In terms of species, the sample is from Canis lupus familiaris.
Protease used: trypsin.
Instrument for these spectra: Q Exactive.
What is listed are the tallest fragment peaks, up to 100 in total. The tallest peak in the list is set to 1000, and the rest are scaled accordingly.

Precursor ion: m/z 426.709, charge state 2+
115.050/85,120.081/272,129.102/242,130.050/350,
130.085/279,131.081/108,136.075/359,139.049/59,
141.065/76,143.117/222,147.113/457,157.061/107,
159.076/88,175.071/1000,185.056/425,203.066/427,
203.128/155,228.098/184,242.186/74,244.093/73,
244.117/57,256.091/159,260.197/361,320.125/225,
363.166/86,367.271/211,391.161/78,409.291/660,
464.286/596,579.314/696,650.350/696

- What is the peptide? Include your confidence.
  DSADGFLK
Posterior probability: 99%

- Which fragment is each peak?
  * 175.071 = a2
* 650.350 = y6
* 579.314 = y5
* 464.286 = y4
* 147.113 = y1
* 203.066 = b2
* 185.056 = b2-H2O
* 260.197 = y2
* 130.085 = y1-NH3
* 120.081 = imm(F)
* 129.102 = y1-H2O
* 320.125 = internal DGF
* 256.091 = b3-H2O
* 131.081 = internal SA-CO
* 159.076 = internal SA
* 391.161 = internal ADGF
* 141.065 = internal SA-H2O
* 242.186 = y2-H2O
* 244.093 = internal ADG

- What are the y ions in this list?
  y1, y2, y4, y5 and y6.